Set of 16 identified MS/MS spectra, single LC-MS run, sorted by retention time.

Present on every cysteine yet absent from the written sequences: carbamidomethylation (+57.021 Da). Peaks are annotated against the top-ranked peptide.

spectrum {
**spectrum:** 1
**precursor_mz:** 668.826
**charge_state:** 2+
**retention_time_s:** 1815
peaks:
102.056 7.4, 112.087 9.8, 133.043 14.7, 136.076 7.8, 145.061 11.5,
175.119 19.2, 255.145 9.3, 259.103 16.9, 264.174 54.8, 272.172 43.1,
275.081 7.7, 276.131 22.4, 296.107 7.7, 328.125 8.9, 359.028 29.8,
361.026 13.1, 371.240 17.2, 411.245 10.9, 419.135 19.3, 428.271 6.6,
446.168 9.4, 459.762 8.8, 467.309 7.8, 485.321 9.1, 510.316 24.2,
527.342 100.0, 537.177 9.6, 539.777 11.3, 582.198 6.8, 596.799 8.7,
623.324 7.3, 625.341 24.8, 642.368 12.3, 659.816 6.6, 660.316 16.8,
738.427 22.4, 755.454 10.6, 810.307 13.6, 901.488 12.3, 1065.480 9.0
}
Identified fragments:
* 175.119 = y1 +R
* 272.172 = y2 +P
* 428.271 = y3 +R
* 527.342 = y4 +V
* 642.368 = y5 +D
* 755.454 = y6 +L
* 459.762 = y7(2+) +Y
* 539.777 = y8(2+) +C
* 596.799 = y9(2+) +N
* 145.061 = b2 +SG
* 259.103 = b3 +N
* 419.135 = b4 +C
* 582.198 = b5 +Y
* 810.307 = b7 +LD
* 1065.480 = b9 +VR
* 255.145 = y2-NH3
* 411.245 = y3-NH3
* 510.316 = y4-NH3
* 625.341 = y5-NH3
* 738.427 = y6-NH3
* 901.488 = y7-NH3
* 659.816 = precursor-H2O(2+)
* 660.316 = precursor-NH3(2+)
* 275.081 = NC internal
* 112.087 = immonium R-NH3
* 133.043 = immonium C(cam)
* 136.076 = immonium Y
Match: SGNCYLDVRPR (prob. 99%)
Monoisotopic mass: 1335.6354 Da | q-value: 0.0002

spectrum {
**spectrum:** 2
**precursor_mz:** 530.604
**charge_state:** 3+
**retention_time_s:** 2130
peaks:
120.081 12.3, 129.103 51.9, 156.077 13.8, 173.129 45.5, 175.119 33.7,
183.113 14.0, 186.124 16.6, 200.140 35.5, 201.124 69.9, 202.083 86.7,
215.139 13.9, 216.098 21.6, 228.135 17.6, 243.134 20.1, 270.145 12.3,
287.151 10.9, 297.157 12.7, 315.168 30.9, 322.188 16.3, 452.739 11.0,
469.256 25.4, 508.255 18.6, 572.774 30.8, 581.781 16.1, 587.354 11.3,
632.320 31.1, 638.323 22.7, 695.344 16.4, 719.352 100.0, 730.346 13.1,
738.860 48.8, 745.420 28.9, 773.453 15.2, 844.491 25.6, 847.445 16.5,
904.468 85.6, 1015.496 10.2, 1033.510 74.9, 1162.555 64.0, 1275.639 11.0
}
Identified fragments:
* 175.119 = y1 +R
* 322.188 = y2 +F
* 469.256 = y3 +F
* 632.320 = y4 +Y
* 719.352 = y5 +S
* 847.445 = y6 +K
* 904.468 = y7 +G
* 452.739 = y7(2+)
* 1033.510 = y8 +E
* 1162.555 = y9 +E
* 581.781 = y9(2+)
* 1275.639 = y10 +L
* 638.323 = y10(2+)
* 695.344 = y11(2+) +N
* 738.860 = y12(2+) +S
* 201.124 = b2 +IS
* 315.168 = b3 +N
* 1015.496 = y8-H2O
* 508.255 = y8-H2O(2+)
* 572.774 = y9-H2O(2+)
* 730.346 = y12-NH3(2+)
* 183.113 = b2-H2O
* 297.157 = b3-H2O
* 173.129 = a2
* 186.124 = GK internal
* 200.140 = NL-CO internal
* 202.083 = SN internal
* 215.139 = LE-CO internal
* 228.135 = NL internal
* 243.134 = LE internal
* 120.081 = immonium F
Match: ISNLEEGKSYFFR (prob. 99%)
Monoisotopic mass: 1588.7886 Da | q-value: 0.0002

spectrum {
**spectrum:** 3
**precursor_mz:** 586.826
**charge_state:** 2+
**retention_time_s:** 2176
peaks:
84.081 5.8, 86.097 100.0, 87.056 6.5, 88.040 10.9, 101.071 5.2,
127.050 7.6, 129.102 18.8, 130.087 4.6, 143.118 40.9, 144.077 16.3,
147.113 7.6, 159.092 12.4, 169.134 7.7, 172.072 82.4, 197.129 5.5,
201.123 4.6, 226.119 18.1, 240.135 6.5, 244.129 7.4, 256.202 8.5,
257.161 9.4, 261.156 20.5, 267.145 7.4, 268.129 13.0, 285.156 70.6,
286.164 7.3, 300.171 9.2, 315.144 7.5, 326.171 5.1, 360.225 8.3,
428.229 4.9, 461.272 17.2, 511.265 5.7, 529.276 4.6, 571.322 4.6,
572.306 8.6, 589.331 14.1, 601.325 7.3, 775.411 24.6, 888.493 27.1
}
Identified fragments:
* 147.113 = y1 +K
* 261.156 = y2 +N
* 360.225 = y3 +V
* 461.272 = y4 +T
* 589.331 = y5 +Q
* 775.411 = y6 +W
* 888.493 = y7 +L
* 172.072 = b2 +NG
* 285.156 = b3 +I
* 129.102 = y1-H2O
* 130.087 = y1-NH3
* 244.129 = y2-NH3
* 571.322 = y5-H2O
* 572.306 = y5-NH3
* 286.164 = y5-H2O(2+)
* 267.145 = b3-H2O
* 268.129 = b3-NH3
* 87.056 = a1
* 144.077 = a2
* 257.161 = a3
* 201.123 = TV internal
* 300.171 = LW internal
* 315.144 = WQ internal
* 428.229 = LWQ internal
* 529.276 = LWQT internal
* 84.081 = immonium K-NH3
* 86.097 = immonium L/I
* 101.071 = immonium Q
* 159.092 = immonium W
Match: NGILWQTVNK (prob. 99%)
Monoisotopic mass: 1171.6350 Da | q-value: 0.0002

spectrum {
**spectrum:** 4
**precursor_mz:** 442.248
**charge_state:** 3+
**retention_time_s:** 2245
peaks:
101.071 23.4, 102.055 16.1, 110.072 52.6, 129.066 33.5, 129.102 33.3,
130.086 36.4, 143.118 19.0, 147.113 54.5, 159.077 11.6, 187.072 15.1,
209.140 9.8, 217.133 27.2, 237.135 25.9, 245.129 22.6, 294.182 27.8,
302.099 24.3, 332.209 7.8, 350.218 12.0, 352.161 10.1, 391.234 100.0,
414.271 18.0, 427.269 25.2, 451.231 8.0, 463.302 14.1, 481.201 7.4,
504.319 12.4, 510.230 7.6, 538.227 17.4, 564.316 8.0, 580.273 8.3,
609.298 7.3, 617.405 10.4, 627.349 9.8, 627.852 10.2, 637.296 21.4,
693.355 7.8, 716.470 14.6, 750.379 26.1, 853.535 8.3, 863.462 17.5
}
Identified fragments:
* 147.113 = y1 +K
* 294.182 = y2 +F
* 391.234 = y3 +P
* 504.319 = y4 +I
* 617.405 = y5 +L
* 716.470 = y6 +V
* 853.535 = y7 +H
* 427.269 = y7(2+)
* 627.349 = y11(2+)
* 129.066 = b2 +AG
* 129.102 = y1-H2O
* 130.086 = y1-NH3
* 101.071 = a2
* 159.077 = GE-CO internal
* 187.072 = GE internal
* 209.140 = VH-CO internal
* 217.133 = PF-CO internal
* 237.135 = VH internal
* 245.129 = PF internal
* 302.099 = GED internal
* 350.218 = HVL internal
* 352.161 = DVH internal
* 451.231 = DVHV internal
* 463.302 = HVLI internal
* 481.201 = EDVH internal
* 102.055 = immonium E
* 110.072 = immonium H
* 627.852 = y11(2+) M+1
Match: AGEDVHVLIPFK (prob. 99%)
Monoisotopic mass: 1323.7187 Da | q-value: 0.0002

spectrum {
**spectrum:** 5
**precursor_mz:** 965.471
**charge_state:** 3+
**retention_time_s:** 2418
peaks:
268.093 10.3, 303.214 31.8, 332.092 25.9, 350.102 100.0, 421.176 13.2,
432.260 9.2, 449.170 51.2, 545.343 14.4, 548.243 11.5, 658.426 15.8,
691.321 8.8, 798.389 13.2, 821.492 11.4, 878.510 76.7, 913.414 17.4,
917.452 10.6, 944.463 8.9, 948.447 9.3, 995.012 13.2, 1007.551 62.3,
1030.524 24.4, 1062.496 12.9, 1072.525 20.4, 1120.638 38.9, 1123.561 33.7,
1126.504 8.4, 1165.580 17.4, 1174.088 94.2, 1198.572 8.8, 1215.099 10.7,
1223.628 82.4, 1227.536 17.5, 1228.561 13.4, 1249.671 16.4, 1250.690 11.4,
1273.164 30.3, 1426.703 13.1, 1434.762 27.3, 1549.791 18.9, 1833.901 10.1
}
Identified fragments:
* 303.214 = y2 +KR
* 432.260 = y3 +E
* 545.343 = y4 +L
* 658.426 = y5 +I
* 821.492 = y6 +Y
* 878.510 = y7 +G
* 1007.551 = y8 +E
* 1120.638 = y9 +I
* 1249.671 = y10 +E
* 1434.762 = y13 +GGA
* 1549.791 = y14 +D
* 995.012 = y18(2+)
* 1030.524 = y19(2+) +A
* 1123.561 = y20(2+) +W
* 1174.088 = y21(2+) +T
* 1223.628 = y22(2+) +V
* 1273.164 = y23(2+) +V
* 350.102 = b3 +DSM[+15.9949]
* 449.170 = b4 +V
* 548.243 = b5 +V
* 1062.496 = b9
* 1165.580 = y21-NH3(2+)
* 1215.099 = y22-NH3(2+)
* 332.092 = b3-H2O
* 421.176 = a4
Match: DSM[+15.9949]VVTWARPADDGGAEIEGYILEKR (prob. 99%)
Monoisotopic mass: 2893.3916 Da | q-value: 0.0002

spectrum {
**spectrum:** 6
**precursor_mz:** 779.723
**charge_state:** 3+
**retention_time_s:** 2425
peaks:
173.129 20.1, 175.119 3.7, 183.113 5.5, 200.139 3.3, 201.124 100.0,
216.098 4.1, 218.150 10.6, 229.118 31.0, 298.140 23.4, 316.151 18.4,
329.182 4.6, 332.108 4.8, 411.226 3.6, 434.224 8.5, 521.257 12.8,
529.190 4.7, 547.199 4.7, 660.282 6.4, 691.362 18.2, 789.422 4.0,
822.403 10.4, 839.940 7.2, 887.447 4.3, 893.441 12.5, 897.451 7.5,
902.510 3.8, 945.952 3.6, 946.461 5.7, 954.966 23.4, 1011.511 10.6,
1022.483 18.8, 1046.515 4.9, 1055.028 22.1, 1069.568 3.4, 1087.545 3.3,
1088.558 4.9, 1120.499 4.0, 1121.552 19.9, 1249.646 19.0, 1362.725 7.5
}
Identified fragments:
* 218.150 = y2 +AK
* 434.224 = y4 +SE
* 521.257 = y5 +S
* 691.362 = y7 +GL
* 822.403 = y8 +M
* 893.441 = y9 +A
* 1022.483 = y10 +E
* 1121.552 = y11 +V
* 1249.646 = y12 +K
* 1362.725 = y13 +I
* 789.422 = y15(2+) +SQ
* 839.940 = y16(2+) +T
* 897.451 = y17(2+) +D
* 954.966 = y18(2+) +D
* 1011.511 = y19(2+) +I
* 1055.028 = y20(2+) +S
* 229.118 = b2 +DL
* 316.151 = b3 +S
* 200.139 = y2-H2O
* 329.182 = y3-H2O
* 945.952 = y18-H2O(2+)
* 946.461 = y18-NH3(2+)
* 1046.515 = y20-NH3(2+)
* 298.140 = b3-H2O
* 411.226 = b4-H2O
* 201.124 = a2
* 216.098 = SQ internal
* 332.108 = DDT internal
Match: DLSIDDTSQIKVEAMGLSSEAK (prob. 99%)
Monoisotopic mass: 2336.1417 Da | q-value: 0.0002

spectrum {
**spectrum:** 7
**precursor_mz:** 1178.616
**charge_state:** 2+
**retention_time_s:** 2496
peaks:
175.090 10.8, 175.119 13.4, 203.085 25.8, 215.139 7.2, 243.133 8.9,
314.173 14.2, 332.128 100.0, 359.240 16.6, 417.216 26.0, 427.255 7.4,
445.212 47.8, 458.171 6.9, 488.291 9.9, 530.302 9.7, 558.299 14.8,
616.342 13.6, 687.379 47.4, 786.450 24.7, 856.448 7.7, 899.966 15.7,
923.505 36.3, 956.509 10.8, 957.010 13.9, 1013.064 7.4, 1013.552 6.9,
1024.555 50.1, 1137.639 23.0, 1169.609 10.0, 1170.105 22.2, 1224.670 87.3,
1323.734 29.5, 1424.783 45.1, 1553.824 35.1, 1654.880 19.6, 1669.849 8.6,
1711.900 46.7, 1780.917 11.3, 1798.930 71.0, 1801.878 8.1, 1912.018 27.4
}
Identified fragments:
* 175.119 = y1 +R
* 359.240 = y3 +AL
* 616.342 = y5 +QE
* 687.379 = y6 +A
* 786.450 = y7 +V
* 923.505 = y8 +H
* 1024.555 = y9 +T
* 1137.639 = y10 +L
* 1224.670 = y11 +S
* 1323.734 = y12 +V
* 1424.783 = y13 +T
* 1553.824 = y14 +E
* 1654.880 = y15 +T
* 1711.900 = y16 +G
* 856.448 = y16(2+)
* 1798.930 = y17 +S
* 899.966 = y17(2+)
* 1912.018 = y18 +L
* 956.509 = y18(2+)
* 203.085 = b2 +MA
* 332.128 = b3 +E
* 445.212 = b4 +I
* 558.299 = b5 +L
* 1669.849 = b16
* 1780.917 = y17-H2O
* 175.090 = a2
* 417.216 = a4
* 530.302 = a5
* 1169.609 = precursor-H2O(2+)
* 1170.105 = precursor-NH3(2+)
* 215.139 = LT internal
* 243.133 = EI internal
* 314.173 = AEI internal
* 427.255 = AEIL internal
* 957.010 = y18(2+) M+1
Match: MAEILSGTETVSLTHVAQEALR (prob. 99%)
Monoisotopic mass: 2355.2104 Da | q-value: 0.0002

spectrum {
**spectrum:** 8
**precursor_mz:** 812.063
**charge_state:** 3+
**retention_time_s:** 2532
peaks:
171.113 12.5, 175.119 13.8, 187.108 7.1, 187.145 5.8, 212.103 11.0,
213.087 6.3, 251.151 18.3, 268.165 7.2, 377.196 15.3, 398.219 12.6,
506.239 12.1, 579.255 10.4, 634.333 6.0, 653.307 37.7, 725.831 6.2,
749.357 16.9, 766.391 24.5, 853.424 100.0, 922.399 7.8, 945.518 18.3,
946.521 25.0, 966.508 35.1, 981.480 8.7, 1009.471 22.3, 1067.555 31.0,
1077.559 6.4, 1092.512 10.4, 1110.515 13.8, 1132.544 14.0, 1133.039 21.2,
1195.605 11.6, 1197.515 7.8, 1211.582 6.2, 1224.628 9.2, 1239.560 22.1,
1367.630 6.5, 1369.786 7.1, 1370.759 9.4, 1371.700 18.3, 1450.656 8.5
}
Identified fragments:
* 175.119 = y1 +R
* 377.196 = y3 +AM
* 506.239 = y4 +E
* 653.307 = y5 +F
* 766.391 = y6 +L
* 853.424 = y7 +S
* 966.508 = y8 +I
* 1067.555 = y9 +T
* 1195.605 = y10 +Q
* 1132.544 = y19(2+)
* 171.113 = b2 +AV
* 634.333 = b6
* 749.357 = b7 +D
* 1009.471 = b9 +PY
* 1110.515 = b10 +T
* 1239.560 = b11 +E
* 1367.630 = b12 +Q
* 1092.512 = b10-H2O
* 1450.656 = b13-H2O
* 725.831 = b13-H2O(2+)
* 981.480 = a9
* 187.108 = VS internal
* 213.087 = DP internal
* 1133.039 = y19(2+) M+1
Match: AVSGYRDPYTEQTISLFEAMR (prob. 99%)
Monoisotopic mass: 2433.1635 Da | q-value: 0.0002

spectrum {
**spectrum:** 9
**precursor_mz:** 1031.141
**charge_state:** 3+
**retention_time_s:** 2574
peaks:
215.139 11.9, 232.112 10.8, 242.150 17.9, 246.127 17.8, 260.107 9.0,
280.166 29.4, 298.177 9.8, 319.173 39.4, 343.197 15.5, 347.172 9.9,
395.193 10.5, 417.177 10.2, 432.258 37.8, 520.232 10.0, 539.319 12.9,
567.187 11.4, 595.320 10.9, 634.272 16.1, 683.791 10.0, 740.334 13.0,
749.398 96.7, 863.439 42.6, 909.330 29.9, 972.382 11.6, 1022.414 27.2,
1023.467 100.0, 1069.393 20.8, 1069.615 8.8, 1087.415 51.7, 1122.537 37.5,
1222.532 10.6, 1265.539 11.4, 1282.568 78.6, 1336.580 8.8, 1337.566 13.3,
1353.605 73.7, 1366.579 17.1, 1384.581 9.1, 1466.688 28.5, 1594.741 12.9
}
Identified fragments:
* 319.173 = y3 +GSR
* 432.258 = y4 +I
* 595.320 = y5 +Y
* 749.398 = y7 +PG
* 863.439 = y8 +N
* 1023.467 = y9 +C
* 1122.537 = y10 +V
* 1282.568 = y11 +C
* 1353.605 = y12 +A
* 1466.688 = y13 +L
* 1594.741 = y14 +Q
* 347.172 = b3 +QFA
* 972.382 = b8
* 1087.415 = b9 +D
* 1384.581 = b12 +PVT
* 1336.580 = y12-NH3
* 417.177 = b4-NH3
* 1366.579 = b12-H2O
* 215.139 = TL internal
* 232.112 = CV-CO internal
* 242.150 = LQ internal
* 260.107 = CV internal
* 280.166 = PVT-H2O internal
* 298.177 = PVT internal
* 343.197 = TLQ internal
* 539.319 = PVTLQ internal
* 567.187 = CYQD internal
Match: QFASSCYQDPVTLQLACVCNPGYIGSR (prob. 99%)
Monoisotopic mass: 3090.3998 Da | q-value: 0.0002
Probable second peptide in the scan: CICNSGYEVDSTGKNCVDINECVLNSLLCDNGQCR (4+), giving y4 520.232, y5 634.272, y7 909.330, y8 1022.414, y10 1222.532

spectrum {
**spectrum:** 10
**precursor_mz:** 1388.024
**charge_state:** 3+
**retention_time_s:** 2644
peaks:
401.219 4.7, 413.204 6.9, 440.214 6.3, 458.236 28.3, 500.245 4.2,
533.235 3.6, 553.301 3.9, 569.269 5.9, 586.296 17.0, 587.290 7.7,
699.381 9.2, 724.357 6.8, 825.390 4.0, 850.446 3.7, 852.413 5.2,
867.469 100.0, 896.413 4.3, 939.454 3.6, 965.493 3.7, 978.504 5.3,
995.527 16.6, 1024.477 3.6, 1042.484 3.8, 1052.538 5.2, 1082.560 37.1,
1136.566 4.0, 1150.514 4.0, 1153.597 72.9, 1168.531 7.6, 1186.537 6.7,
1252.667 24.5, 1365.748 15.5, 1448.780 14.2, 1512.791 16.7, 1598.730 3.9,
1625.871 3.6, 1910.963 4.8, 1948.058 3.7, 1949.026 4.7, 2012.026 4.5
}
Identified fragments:
* 401.219 = y3 +PER
* 458.236 = y4 +G
* 586.296 = y5 +Q
* 699.381 = y6 +L
* 867.469 = y8 +PA
* 995.527 = y9 +Q
* 1082.560 = y10 +S
* 1153.597 = y11 +A
* 1252.667 = y12 +V
* 1365.748 = y13 +L
* 1512.791 = y14 +M[+15.9949]
* 1625.871 = y15 +I
* 1910.963 = y18 +GNN
* 2012.026 = y19 +T
* 1042.484 = b10
* 1186.537 = b12 +GS
* 1598.730 = b16
* 569.269 = y5-NH3
* 850.446 = y8-NH3
* 978.504 = y9-NH3
* 1136.566 = y11-NH3
* 1448.780 = y14-CH4SO
* 896.413 = b9-H2O
* 1024.477 = b10-H2O
* 1168.531 = b12-H2O
* 413.204 = PLSD internal
* 440.214 = PDVQ internal
* 553.301 = PDVQI internal
Match: YSLSYTAGAQGSPLSDPDVQITGNNIM[+15.9949]LVASQPALQGPER (prob. 90%)
Monoisotopic mass: 4161.0325 Da | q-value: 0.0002

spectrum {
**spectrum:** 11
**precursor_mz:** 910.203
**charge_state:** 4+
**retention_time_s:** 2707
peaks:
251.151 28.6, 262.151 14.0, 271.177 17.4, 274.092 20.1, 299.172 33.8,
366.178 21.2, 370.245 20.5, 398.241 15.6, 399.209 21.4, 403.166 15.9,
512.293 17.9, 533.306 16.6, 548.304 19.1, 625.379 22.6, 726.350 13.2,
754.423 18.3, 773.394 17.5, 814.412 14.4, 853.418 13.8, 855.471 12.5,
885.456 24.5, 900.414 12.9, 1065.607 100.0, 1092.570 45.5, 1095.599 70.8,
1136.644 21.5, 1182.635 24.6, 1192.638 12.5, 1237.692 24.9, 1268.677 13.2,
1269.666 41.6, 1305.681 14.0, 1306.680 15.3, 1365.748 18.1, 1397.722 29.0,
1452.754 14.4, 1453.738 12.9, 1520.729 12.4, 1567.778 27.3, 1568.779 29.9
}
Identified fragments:
* 262.151 = y2 +SR
* 399.209 = y3 +H
* 512.293 = y4 +L
* 625.379 = y5 +L
* 754.423 = y6 +E
* 885.456 = y7 +M
* 1095.599 = y9 +PL
* 548.304 = y9(2+)
* 1182.635 = y10 +S
* 1269.666 = y11 +S
* 1397.722 = y13 +GA
* 299.172 = b4
* 398.241 = b5 +V
* 271.177 = a4
* 370.245 = a5
* 403.166 = LCE internal
Match: VAAGVLCELAQDKEAADAIDAEGASSPLMELLHSR (prob. 90%)
Monoisotopic mass: 3636.7764 Da | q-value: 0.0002
Probable second peptide in the scan: LHDFNVGGYIEAVLDR (2+), giving b2 251.151, b3 366.178, y10 1092.570, y12 1305.681, y13 1452.754, y14 1567.778

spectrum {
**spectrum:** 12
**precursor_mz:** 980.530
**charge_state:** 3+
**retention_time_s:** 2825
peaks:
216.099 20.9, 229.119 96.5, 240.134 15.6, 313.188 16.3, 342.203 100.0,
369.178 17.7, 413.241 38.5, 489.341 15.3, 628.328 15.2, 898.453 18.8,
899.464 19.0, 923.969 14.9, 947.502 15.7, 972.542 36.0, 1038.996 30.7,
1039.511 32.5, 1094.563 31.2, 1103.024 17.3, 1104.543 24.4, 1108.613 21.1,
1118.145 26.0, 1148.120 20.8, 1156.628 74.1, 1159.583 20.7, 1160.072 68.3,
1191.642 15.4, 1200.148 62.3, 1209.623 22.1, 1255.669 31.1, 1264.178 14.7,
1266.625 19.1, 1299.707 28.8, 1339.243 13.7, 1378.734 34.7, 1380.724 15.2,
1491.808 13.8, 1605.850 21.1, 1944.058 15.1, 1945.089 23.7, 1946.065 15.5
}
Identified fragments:
* 489.341 = y4
* 947.502 = y8
* 1094.563 = y9 +F
* 1378.734 = y12 +GNL
* 1491.808 = y13 +I
* 1605.850 = y14 +N
* 1944.058 = y17 +PLK
* 972.542 = y17(2+)
* 1156.628 = y21(2+)
* 1200.148 = y22(2+) +S
* 1264.178 = y23(2+) +Q
* 1299.707 = y24(2+) +A
* 229.119 = b2 +DI
* 342.203 = b3 +L
* 413.241 = b4 +A
* 628.328 = b6 +QS
* 1148.120 = y21-NH3(2+)
* 1191.642 = y22-NH3(2+)
* 1255.669 = y23-NH3(2+)
* 216.099 = QS internal
* 240.134 = PAA internal
* 313.188 = LAQ internal
* 369.178 = PAAE internal
Match: DILAQSPAAEPLKNIGNLFEEAEKLTK (prob. 90%)
Monoisotopic mass: 2938.5652 Da | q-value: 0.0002

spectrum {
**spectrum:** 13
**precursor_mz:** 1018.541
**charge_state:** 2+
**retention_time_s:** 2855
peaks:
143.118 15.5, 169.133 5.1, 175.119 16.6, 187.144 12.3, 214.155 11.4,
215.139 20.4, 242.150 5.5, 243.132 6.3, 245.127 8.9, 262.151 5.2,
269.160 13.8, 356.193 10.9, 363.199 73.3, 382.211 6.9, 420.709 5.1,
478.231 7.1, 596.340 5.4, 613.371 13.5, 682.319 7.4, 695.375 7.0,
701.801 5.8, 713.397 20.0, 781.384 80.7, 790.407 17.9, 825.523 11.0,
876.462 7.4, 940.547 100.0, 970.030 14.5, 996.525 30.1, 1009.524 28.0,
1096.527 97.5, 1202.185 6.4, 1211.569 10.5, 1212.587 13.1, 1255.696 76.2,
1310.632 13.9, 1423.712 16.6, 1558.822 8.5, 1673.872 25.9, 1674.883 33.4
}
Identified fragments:
* 175.119 = y1 +R
* 262.151 = y2 +S
* 363.199 = y3 +T
* 478.231 = y4 +D
* 682.319 = y6 +GF
* 781.384 = y7 +V
* 1096.527 = y10 +SLD
* 1211.569 = y11 +D
* 1310.632 = y12 +V
* 1423.712 = y13 +L
* 790.407 = y14(2+) +R
* 215.139 = b2 +TL
* 613.371 = b5 +IER
* 825.523 = b7 +LV
* 940.547 = b8 +D
* 1255.696 = b11 +SLD
* 1558.822 = b14 +VGF
* 1673.872 = b15 +D
* 245.127 = y2-NH3
* 596.340 = b5-NH3
* 187.144 = a2
* 1009.524 = precursor-H2O(2+)
* 243.132 = IE internal
* 1674.883 = b15 M+1
Match: TLIERLVDSLDVGFDTSR (prob. 99%)
Monoisotopic mass: 2035.0586 Da | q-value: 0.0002

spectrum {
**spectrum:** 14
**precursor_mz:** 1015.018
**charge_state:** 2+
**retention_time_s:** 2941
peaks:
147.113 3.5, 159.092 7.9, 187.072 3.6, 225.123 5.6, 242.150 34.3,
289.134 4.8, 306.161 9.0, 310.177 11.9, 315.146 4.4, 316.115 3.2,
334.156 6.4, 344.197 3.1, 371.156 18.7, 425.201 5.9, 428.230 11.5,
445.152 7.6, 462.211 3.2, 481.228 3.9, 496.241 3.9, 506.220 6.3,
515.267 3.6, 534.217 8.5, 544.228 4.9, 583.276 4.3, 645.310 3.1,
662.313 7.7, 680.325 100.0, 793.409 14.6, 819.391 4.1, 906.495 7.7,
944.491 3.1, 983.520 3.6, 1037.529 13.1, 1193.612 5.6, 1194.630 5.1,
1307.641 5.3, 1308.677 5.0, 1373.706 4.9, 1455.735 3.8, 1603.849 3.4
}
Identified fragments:
* 147.113 = y1 +K
* 310.177 = y2 +Y
* 425.201 = y3 +D
* 496.241 = y4 +A
* 583.276 = y5 +S
* 680.325 = y6 +P
* 793.409 = y7 +I
* 906.495 = y8 +L
* 1037.529 = y9 +M
* 1193.612 = y11 +GV
* 242.150 = b2 +IQ
* 428.230 = b3 +W
* 662.313 = y6-H2O
* 225.123 = b2-NH3
* 819.391 = b6-NH3
* 306.161 = WF-CO internal
* 315.146 = QW internal
* 334.156 = WF internal
* 344.197 = VML internal
* 371.156 = PSAD internal
* 462.211 = QWF internal
* 534.217 = PSADY internal
* 159.092 = immonium W
Match: IQWFFNGVMLIPSADYK (prob. 99%)
Monoisotopic mass: 2028.0179 Da | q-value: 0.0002
Probable second peptide in the scan: DAEEVISQTIHTIADM[+15.9949]IK (2+), giving b2 187.072, b3 316.115, b5 544.228, y8 944.491, y12 1373.706

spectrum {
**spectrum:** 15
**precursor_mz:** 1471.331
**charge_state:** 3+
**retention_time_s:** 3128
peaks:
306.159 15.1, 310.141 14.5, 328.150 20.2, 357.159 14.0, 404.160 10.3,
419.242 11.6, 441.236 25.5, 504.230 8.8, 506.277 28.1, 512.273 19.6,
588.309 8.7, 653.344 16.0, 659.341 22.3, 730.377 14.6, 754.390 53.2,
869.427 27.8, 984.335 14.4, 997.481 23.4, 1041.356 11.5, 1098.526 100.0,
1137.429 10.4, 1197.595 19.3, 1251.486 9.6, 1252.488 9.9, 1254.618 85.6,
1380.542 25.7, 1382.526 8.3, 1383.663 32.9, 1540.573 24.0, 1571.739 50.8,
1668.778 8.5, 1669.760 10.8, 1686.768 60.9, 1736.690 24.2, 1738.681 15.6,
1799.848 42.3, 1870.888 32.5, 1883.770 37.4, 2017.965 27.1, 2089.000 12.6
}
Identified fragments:
* 306.159 = y2 +MR
* 419.242 = y3 +L
* 506.277 = y4 +S
* 653.344 = y5 +F
* 754.390 = y6 +T
* 869.427 = y7 +D
* 997.481 = y8 +Q
* 1098.526 = y9 +T
* 1197.595 = y10 +V
* 1254.618 = y11 +G
* 1383.663 = y12 +E
* 1571.739 = y14 +TS
* 1686.768 = y15 +D
* 1799.848 = y16 +L
* 1870.888 = y17 +A
* 2017.965 = y18 +F
* 2089.000 = y19 +A
* 404.160 = b3 +DKC
* 984.335 = b7
* 1041.356 = b8 +G
* 1251.486 = b10 +PL
* 1380.542 = b11 +E
* 1540.573 = b12 +C
* 1736.690 = b14 +PV
* 1883.770 = b15 +F
* 1669.760 = y15-NH3
* 310.141 = PTE-H2O internal
* 328.150 = PTE internal
* 357.159 = CPV internal
* 441.236 = PTEL internal
* 504.230 = CPVF internal
* 512.273 = PTELA internal
* 659.341 = PTELAF internal
* 1252.488 = b10 M+1
Match: DKCPCCYGPLECPVFPTELAFALDTSEGVTQDTFSLMR (prob. 99%)
Monoisotopic mass: 4410.9615 Da | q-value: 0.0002

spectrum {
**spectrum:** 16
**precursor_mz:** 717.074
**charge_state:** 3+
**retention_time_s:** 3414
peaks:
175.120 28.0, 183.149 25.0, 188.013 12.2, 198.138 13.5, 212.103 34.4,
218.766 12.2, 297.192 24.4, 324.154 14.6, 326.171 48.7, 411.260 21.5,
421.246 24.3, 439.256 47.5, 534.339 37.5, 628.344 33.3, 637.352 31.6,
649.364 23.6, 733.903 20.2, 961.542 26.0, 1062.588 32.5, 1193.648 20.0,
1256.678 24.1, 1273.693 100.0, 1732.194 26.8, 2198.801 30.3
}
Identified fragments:
* 175.120 = y1 +R
* 534.339 = y4 +FVL
* 649.364 = y5 +D
* 961.542 = y9
* 1062.588 = y10 +T
* 1273.693 = y12 +PN
* 637.352 = y12(2+)
* 326.171 = b3 +[-17.0265]-QLT
* 439.256 = b4 +L
* 1256.678 = y12-NH3
* 628.344 = y12-H2O(2+)
* 733.903 = y14-NH3(2+)
* 421.246 = b4-H2O
* 411.260 = a4
* 212.103 = PN internal
Match: [-17.0265]-QLTLLGGPIPNTGAALDFVLR (prob. 90%)
Monoisotopic mass: 2148.1943 Da | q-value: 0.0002

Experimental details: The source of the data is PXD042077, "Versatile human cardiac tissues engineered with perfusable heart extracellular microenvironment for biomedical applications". The biological source of the sample is Sus scrofa domesticus. Decellularized porcine heart extracellular matrix (HEM) hydrogel, used as a scaffold for engineered human cardiac tissues, was profiled by bottom-up proteomics. The design tests reproducibility across production batches from one donor (A#1–A#3) and across different donor hearts (A, B, C). Sample details: material: decellularized heart extracellular matrix hydrogel. Digestion protease: trypsin. Instrument: Q Exactive HF (fragmentation by HCD).